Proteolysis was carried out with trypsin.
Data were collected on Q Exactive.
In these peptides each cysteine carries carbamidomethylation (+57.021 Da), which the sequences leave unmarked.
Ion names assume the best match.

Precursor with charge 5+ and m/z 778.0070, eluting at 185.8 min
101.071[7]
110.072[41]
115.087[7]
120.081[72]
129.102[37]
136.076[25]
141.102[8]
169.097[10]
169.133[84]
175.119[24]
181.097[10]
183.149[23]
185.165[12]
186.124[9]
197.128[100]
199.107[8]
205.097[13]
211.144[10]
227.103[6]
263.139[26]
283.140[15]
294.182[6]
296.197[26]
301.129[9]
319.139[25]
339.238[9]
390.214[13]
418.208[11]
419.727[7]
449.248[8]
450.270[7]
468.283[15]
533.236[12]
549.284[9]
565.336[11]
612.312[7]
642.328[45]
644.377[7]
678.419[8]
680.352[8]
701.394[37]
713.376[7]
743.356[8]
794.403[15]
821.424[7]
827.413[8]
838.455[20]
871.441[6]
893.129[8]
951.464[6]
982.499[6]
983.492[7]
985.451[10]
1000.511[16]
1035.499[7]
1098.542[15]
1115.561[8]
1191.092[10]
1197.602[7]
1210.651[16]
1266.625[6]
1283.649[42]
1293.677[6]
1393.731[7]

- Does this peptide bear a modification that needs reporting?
  No modification to report.

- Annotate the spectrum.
  - 175.12: y1 +R
- 644.38: y5
- 701.39: y6 +G
- 838.46: y7 +H
- 419.73: y7²⁺
- 1115.56: y9 +NY
- 1283.65: y11 +PA
- 642.33: y11²⁺
- 1035.50: y18²⁺
- 1191.09: y21²⁺ +PTI
- 794.40: y21³⁺
- 827.41: y22³⁺ +V
- 205.10: b2 +FG
- 319.14: b3 +N
- 418.21: b4 +V
- 533.24: b5 +D
- 1000.51: b9
- 549.28: b10²⁺ +P
- 1210.65: b11 +I
- 1098.54: y9-NH3
- 1266.63: y11-NH3
- 301.13: b3-H2O
- 982.50: b9-H2O
- 983.49: b9-NH3
- 1293.68: b24-NH3²⁺
- 390.21: a4
- 141.10: internal PA-CO
- 169.10: internal PA
- 169.13: internal PV-CO
- 181.10: internal PT-H2O
- 183.15: internal PI-CO
- 197.13: internal PV
- 199.11: internal PT
- 211.14: internal PI
- 227.10: internal EP
- 283.14: internal PAN
- 296.20: internal PVV
- 339.24: internal PIK
- 449.25: internal PTIH
- 468.28: internal PIKE
- 565.34: internal PIKEP
- 612.31: internal PTIHY
- 678.42: internal PIKEPI
- 101.07: imm. Q
- 110.07: imm. H
- 120.08: imm. F
- 136.08: imm. Y

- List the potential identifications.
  {"FGNVDPIKEPIPVVPTIHYQMGGIPANYHGQVLER": "99%"}